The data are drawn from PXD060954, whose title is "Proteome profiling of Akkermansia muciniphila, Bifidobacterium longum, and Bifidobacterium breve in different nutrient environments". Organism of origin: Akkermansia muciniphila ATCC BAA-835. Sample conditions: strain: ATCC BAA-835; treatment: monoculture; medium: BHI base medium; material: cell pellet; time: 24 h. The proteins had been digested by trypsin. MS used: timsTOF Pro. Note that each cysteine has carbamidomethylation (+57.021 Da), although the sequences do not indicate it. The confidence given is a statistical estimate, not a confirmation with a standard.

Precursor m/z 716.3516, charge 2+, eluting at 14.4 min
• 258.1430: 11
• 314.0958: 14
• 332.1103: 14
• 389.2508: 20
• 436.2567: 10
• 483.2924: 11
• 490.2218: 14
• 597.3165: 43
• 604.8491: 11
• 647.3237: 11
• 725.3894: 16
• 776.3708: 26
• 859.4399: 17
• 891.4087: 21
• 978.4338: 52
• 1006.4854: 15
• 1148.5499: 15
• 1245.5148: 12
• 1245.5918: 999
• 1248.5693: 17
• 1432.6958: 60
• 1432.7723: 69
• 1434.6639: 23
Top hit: SVPGISDEEETLR
Est. probability: 0.99
Chemical formula: C59H98N16O25; Monoisotopic mass: 1430.6889 Da; Intensity explained: 79%; Bond coverage: 7 of 12; From protein: Tubulin/FtsZ GTPase (Amuc_0152, B2ULV2); Measured neutral mass: 1430.689 Da
Peaks accounted for:
389.2508 y(3)
647.3237 y(5)
776.3708 y(6)
891.4087 y(7)
978.4338 y(8)
1148.5499 y(10)
1245.5918 y(11)
436.2567 b(5)-H2O
258.1430 internal GIS
314.0958 internal SDE-H2O
332.1103 internal SDE